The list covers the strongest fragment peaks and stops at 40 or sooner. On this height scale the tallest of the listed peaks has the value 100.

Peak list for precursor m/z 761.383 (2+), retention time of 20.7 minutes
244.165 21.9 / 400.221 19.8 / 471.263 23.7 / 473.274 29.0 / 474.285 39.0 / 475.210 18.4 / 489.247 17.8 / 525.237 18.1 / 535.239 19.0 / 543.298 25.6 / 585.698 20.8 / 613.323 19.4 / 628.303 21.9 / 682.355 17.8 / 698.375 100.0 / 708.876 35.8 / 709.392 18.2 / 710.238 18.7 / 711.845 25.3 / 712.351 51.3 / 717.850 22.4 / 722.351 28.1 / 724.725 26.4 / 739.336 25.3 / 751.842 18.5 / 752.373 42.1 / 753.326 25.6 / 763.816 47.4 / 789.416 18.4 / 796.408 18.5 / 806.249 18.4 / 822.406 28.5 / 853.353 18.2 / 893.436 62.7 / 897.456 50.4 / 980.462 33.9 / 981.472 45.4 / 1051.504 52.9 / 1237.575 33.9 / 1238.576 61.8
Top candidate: VK[Carbamidomethyl]DAASAAYDAASPK (confidence 70%)
Neutral mass: 1520.751 Da
Identified fragments: y2 = 244.165; b3 = 400.221; b4 = 471.263; y5 = 473.274; b7-H2O = 682.355; y14 2+ = 711.845; parent-H2O 2+ = 752.373; y8 = 822.406; y9 = 893.436; y10 = 980.462; y11 = 1051.504; y13 = 1237.575

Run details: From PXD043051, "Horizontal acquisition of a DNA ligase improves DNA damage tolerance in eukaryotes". Sample from Adineta vaga. Recorded for this sample: material: whole animal soluble protein extract. The protease used was trypsin. Acquired on timsTOF Pro.